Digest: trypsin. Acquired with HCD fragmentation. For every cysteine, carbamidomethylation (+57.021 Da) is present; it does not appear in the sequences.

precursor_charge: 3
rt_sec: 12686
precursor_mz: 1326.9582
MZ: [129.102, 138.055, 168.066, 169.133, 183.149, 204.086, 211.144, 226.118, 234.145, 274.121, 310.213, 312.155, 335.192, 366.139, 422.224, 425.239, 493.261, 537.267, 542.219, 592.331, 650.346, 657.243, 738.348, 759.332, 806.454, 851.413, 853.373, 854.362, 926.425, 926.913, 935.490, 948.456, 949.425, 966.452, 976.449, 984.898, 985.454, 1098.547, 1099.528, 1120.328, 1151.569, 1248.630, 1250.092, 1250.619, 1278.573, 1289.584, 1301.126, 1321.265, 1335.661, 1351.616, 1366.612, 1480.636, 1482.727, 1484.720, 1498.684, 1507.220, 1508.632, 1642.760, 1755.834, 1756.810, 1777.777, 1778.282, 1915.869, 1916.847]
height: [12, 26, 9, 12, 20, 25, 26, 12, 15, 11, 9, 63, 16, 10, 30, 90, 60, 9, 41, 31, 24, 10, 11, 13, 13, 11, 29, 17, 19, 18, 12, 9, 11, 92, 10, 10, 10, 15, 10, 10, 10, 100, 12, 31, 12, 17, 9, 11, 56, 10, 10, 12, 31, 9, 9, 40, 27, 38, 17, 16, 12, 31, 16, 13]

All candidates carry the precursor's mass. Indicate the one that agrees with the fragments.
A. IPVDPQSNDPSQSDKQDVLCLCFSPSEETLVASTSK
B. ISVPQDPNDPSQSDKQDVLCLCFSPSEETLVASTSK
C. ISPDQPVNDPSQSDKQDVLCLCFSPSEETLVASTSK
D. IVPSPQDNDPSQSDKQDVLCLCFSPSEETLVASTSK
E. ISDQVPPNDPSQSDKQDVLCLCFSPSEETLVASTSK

A = IPVDPQSNDPSQSDKQDVLCLCFSPSEETLVASTSK.

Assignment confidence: almost certain, 99%
Peaks accounted for:
y1-H2O 129.102
a2 183.149
b2 211.144
internal-PQ 226.118
y2 234.145
internal-LC 274.121
b3 310.213
internal-PVD 312.155
y3 335.192
y4 422.224
b4 425.239
y5 493.261
internal-PVDPQ 537.267
internal-PQSND 542.219
y6 592.331
b6 650.346
y8 806.454
b8 851.413
b17++ 926.425
y9 935.490
b9-H2O 948.456
b9-NH3 949.425
b9 966.452
y11 1151.569
y12 1248.630
y22++ 1250.092
b12 1278.573
precursor-NH3+++ 1321.265
y13 1335.661
b14 1480.636
y14 1482.727
y27-NH3++ 1498.684
y27++ 1507.220
y15 1642.760
y16 1755.834
y17 1915.869
b35++ 1916.847